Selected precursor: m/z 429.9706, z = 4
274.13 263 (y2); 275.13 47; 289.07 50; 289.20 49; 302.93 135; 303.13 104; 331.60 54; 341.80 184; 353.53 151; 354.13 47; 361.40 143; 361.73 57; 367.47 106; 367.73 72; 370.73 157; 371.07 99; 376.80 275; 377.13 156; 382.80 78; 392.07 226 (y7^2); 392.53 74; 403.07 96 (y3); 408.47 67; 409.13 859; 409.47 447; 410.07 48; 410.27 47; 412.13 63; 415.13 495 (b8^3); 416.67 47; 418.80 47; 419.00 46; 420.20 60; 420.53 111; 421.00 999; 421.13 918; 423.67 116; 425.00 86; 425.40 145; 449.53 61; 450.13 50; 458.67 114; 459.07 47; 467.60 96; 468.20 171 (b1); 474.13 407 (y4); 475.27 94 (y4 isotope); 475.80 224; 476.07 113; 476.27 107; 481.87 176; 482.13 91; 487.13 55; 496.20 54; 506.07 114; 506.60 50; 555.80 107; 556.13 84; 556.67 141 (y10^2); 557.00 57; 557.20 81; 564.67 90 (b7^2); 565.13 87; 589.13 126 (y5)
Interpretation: (tmtpro)-YHTIN(deam)GHN(deam)AEVR
Confidence in the match: confident
Chemical formula: C68[13C]7H114N20[15N]2O24; Theoretical neutral mass: 1715.8552 Da; Explained intensity: 21%; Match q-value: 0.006; Order taken from the database: T3-N5, G6-H7, V11-R12

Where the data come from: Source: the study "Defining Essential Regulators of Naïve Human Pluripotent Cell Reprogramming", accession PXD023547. The sample comes from Homo sapiens. Conditions of this sample: material: pluripotent stem cell chromatin; extract: anti-PCGF3+5 chromatin immunoprecipitation (RIME). Proteolytic enzyme: trypsin. Spectra were recorded on Orbitrap Fusion Lumos using CID fragmentation. Low-resolution MS/MS; allow 0.5 m/z on fragment masses.